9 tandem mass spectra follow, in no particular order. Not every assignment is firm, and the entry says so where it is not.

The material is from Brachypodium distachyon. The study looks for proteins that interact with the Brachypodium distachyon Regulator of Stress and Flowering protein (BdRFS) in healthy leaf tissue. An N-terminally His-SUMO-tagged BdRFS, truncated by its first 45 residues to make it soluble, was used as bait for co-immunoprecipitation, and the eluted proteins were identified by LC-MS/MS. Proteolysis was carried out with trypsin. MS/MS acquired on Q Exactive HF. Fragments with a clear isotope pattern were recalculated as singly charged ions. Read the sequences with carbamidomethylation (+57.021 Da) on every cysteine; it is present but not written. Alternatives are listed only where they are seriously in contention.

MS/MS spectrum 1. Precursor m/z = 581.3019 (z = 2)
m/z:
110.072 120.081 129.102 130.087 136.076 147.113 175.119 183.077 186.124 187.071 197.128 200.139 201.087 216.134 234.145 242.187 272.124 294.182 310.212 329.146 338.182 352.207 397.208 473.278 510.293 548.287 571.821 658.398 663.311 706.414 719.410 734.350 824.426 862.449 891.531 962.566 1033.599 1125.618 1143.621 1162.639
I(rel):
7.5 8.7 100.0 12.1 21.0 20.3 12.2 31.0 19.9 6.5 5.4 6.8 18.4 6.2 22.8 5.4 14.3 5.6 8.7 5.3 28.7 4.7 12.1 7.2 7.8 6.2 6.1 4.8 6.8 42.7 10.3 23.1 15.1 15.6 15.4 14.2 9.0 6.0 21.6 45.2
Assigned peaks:
175.119  y1
187.071  b2
548.287  y4
663.311  y5
734.350  y6
862.449  y7
Best match: GELKADEIMR [0.90]
Intensity explained: 11%; Bond coverage: 6 of 9; Neutral mass: 1160.589 Da; Order not shown by the fragments: G1-E2, E7-M9

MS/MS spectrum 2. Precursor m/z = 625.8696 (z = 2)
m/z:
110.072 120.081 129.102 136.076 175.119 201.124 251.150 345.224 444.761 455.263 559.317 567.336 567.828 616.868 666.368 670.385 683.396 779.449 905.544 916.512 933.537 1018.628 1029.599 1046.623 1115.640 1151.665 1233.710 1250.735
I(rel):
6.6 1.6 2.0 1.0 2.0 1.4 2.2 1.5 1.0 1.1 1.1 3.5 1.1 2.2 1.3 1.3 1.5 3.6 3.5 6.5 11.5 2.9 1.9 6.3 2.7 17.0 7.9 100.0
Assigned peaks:
110.072  imm. H
455.263  y4
567.336  b10^2+
616.868  p-18^2+
666.368  b6-17
683.396  b6
779.449  b7-17
905.544  a8
916.512  b8-17
933.537  b8
1018.628  a9
1029.599  b9-17
1046.623  b9
1115.640  b10-18
1250.735  p
Best match: RRAGLELHLSV [0.95]
Intensity explained: 79%; Bond coverage: 5 of 10; Neutral mass: 1249.725 Da; Order not shown by the fragments: R1-E6

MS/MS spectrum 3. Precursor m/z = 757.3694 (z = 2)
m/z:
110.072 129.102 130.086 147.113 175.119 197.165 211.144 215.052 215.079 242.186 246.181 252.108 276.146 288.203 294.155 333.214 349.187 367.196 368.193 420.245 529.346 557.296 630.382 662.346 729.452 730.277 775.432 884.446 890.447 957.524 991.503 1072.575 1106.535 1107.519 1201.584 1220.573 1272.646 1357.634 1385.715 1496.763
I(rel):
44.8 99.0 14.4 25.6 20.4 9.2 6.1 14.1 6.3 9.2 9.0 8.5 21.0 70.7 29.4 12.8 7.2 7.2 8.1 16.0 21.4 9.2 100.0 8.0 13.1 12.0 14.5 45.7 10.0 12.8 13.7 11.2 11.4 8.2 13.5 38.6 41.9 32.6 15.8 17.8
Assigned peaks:
110.072  imm. H
129.102  a2
175.119  y1
252.108  int. HN
276.146  b3-18
288.203  y2
294.155  b3
662.346  y6
775.432  y7
991.503  y9
1106.535  y10
1220.573  y11
1357.634  y12
Best match: GVHNDTDLTASDLR [0.98]
Intensity explained: 46%; Bond coverage: 8 of 13; Neutral mass: 1512.724 Da; Order not shown by the fragments: G1-V2, T6-D7, T9-D12

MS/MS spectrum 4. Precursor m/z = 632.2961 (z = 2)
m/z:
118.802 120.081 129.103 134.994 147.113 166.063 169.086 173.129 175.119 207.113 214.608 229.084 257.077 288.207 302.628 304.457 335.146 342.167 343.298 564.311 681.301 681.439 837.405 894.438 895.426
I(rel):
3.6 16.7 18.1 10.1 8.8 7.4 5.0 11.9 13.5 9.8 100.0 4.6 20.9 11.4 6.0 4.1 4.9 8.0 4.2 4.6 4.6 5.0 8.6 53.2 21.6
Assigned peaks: -
Best match: none found
Neutral mass: 1262.578 Da

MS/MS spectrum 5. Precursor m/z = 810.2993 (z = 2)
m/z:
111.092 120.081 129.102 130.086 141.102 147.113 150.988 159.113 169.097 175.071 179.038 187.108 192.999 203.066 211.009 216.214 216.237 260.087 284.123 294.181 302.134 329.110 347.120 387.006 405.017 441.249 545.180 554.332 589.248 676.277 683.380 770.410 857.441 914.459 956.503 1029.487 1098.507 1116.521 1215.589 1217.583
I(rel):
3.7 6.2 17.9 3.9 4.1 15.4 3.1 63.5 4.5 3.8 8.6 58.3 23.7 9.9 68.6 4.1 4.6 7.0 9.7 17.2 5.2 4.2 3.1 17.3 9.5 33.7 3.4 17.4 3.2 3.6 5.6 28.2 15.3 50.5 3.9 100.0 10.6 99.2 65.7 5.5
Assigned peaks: -
Best match: unassigned
Neutral mass: 1618.584 Da

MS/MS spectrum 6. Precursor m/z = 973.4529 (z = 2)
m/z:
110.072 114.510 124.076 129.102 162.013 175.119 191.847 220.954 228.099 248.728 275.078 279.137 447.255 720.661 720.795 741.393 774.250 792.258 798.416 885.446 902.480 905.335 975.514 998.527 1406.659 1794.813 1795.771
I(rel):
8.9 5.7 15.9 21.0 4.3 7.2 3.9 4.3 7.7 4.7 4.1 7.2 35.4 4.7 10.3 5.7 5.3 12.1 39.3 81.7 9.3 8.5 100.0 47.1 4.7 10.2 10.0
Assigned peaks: -
Best match: no reliable match
Neutral mass: 1944.891 Da

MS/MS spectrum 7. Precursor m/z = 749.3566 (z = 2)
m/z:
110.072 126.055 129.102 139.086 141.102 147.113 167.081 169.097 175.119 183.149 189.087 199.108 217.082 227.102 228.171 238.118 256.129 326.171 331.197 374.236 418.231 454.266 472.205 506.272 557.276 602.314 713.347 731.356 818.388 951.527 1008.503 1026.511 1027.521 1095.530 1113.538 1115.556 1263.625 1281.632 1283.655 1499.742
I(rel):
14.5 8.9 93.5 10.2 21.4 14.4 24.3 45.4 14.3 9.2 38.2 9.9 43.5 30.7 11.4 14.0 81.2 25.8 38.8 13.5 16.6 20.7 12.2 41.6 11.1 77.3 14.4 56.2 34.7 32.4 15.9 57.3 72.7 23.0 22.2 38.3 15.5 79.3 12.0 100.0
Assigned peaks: -
Best match: not identified
Neutral mass: 1496.699 Da

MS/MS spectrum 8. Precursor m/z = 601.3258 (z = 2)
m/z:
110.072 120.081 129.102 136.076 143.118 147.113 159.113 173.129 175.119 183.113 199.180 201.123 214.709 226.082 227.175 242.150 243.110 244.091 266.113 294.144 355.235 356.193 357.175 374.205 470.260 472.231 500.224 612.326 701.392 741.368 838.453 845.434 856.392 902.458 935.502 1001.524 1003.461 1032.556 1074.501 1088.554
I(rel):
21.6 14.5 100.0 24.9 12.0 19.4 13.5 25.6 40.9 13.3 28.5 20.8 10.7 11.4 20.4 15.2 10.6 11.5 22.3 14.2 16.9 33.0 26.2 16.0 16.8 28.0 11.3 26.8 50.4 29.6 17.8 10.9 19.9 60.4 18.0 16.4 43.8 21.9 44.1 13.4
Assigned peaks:
129.102  y1-18
147.113  y1
173.129  a2
183.113  b2-18
201.123  b2
845.434  y7
902.458  y8
1001.524  y9
1088.554  y10
Best match: LSVGNENEIVK [0.95]
Intensity explained: 29%; Bond coverage: 5 of 10; Neutral mass: 1200.637 Da; Order not shown by the fragments: N5-V10

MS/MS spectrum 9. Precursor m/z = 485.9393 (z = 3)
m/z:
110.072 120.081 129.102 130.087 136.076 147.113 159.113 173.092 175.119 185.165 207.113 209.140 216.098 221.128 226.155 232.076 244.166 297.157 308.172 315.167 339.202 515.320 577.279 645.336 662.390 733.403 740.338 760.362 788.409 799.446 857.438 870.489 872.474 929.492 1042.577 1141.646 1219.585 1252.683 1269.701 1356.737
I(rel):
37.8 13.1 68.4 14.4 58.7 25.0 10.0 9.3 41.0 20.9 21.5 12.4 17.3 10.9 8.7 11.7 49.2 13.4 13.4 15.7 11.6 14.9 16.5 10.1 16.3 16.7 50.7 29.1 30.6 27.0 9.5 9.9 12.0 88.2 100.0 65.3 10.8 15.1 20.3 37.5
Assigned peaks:
159.113  a2
175.119  y1
297.157  b3-18
315.167  b3
872.474  y9
929.492  y10
1042.577  y11
1141.646  y12
1252.683  y13-17
1269.701  y13
1356.737  y14
Best match: VSQVLGGGGAEAVRR [0.95]
Intensity explained: 39%; Bond coverage: 7 of 14; Neutral mass: 1454.796 Da; Order not shown by the fragments: G7-R14